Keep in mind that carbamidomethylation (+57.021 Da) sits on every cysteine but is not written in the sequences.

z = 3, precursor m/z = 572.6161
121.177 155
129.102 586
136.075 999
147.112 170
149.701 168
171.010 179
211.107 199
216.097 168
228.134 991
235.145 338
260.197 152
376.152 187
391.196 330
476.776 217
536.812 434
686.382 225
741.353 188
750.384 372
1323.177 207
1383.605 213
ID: LNYVVM[Oxidation]ETGNTAM[Oxidation]IK
Confidence: 90%
PTMs: oxidation on M6 and oxidation on M13
Chemical formula: C73H122N18O25S2
Calculated mass: 1714.8270 Da
Error: -0.3 ppm
Intensity explained: 68%
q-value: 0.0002
From protein: Amino acid/amide ABC transporter substrate-binding protein, HAAT family (SAMN05444388_105126, A0A1M5NUA1)
Species: Flavobacterium johnsoniae
Peaks accounted for: 147.112 y1 | 260.197 y2 | 750.384 y7 | 228.134 b2 | 391.196 b3 | 129.102 y1-18 | 686.382 y7-64 | 211.107 b2-17 | 216.097 int. NT | 376.152 int. VM[Oxidation]E | 136.075 imm(Y)

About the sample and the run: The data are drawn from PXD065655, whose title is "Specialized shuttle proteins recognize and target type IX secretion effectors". The origin of the sample is Flavobacterium johnsoniae. Conditions of this sample: strain: CJ1827 (streptomycin-resistant derivative of ATCC 17061); material: cell lysate; medium: Casitone Yeast Extract (CYE); extract: anti-GFP co-immunoprecipitation after DSSO cross-linking. Protease for the digest: trypsin. Instrument: Q Exactive Plus. These are deconvoluted peaks, so an ion of higher charge, the precursor included, can appear at its 1+ m/z.